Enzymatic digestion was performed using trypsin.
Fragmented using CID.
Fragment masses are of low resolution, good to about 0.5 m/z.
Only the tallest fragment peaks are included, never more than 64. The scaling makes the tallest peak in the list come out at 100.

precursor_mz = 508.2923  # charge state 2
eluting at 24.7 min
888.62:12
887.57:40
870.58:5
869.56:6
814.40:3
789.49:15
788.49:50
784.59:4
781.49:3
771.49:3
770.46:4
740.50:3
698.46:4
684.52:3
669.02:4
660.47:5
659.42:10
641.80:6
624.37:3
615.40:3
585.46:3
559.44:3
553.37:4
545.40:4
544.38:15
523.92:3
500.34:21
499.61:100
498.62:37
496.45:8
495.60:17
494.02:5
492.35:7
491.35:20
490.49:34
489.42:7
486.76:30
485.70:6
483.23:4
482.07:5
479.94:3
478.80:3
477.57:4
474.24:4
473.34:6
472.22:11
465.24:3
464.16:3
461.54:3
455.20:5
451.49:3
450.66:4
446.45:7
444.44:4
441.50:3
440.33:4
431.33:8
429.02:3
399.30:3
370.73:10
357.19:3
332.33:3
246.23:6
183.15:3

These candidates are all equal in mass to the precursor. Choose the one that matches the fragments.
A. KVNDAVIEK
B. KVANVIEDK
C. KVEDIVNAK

Option C, KVEDIVNAK. Looking at matched b and y ions, we get 7 for A, 4 for B and 13 for C.

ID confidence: secure
Peak identities:
332.33,y3
357.19,b3
431.33,y4
455.20,b4-NH3
472.22,b4
499.61,prec-H2O^2+
544.38,y5
545.40,y5 isotope
585.46,b5
659.42,y6
660.47,y6 isotope
684.52,b6
781.49,b7-NH3
788.49,y7
789.49,y7 isotope
887.57,y8
888.62,y8 isotope